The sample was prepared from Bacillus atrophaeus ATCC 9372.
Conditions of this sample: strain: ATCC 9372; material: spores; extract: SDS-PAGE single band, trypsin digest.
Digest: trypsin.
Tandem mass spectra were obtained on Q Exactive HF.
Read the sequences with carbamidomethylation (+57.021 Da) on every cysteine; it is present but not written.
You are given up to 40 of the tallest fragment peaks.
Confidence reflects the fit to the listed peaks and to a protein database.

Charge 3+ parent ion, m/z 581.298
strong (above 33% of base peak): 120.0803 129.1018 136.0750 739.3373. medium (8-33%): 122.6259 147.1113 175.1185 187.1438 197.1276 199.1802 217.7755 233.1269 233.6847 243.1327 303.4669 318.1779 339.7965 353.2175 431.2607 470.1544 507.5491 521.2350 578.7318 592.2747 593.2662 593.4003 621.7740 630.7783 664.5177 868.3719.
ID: LGFIQTTLEFAMQDK
Probability correct: 99%
Other possibilities: -
Modifications: none | Cleavages seen: 7 of 14 | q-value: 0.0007 | Protein match: UTP--glucose-1-phosphate uridylyltransferase (BATR1942_15735, A0ABM5M1Q4) | Neutral mass: 1740.872 Da
Ions assigned:
imm(F) 120.08
y1-18 129.10
y1 147.11
internal-LE 243.13
b3 318.18
b4 431.26
y4 521.24
y5 592.27
y6 739.34
y7 868.37